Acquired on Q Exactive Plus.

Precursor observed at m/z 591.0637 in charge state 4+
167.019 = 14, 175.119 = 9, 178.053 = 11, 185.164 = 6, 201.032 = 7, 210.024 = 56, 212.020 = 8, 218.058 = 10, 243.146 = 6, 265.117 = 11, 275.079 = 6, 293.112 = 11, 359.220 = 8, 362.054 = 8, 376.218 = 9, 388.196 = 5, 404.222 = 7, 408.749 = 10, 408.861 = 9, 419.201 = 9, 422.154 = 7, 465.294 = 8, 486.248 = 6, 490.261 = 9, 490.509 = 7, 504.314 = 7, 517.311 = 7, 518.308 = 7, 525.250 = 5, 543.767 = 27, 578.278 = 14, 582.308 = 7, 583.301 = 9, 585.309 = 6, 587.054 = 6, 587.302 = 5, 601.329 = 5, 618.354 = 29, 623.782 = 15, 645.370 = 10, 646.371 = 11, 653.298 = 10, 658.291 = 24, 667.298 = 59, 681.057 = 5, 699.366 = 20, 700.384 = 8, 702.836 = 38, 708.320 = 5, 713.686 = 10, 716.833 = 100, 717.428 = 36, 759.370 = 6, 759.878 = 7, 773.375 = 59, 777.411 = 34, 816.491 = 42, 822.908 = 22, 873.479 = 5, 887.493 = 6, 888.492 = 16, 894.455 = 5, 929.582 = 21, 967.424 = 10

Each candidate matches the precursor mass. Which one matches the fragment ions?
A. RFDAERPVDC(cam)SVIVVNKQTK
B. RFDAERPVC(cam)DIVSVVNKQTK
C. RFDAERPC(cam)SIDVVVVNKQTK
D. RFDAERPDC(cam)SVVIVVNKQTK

A fits best.

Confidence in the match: high
Explained peaks: 376.218 = y3, 504.314 = y4, 618.354 = y5, 717.428 = y6, 359.220 = y6²⁺, 816.491 = y7, 408.749 = y7²⁺, 929.582 = y8, 465.294 = y8²⁺, 419.201 = b3, 388.196 = b6²⁺, 543.767 = b9²⁺, 623.782 = b10²⁺, 667.298 = b11²⁺, 716.833 = b12²⁺, 773.375 = b13²⁺, 822.908 = b14²⁺, 601.329 = y5-NH3, 658.291 = b11-H2O²⁺, 708.320 = b12-NH3²⁺, 243.146 = internal-NK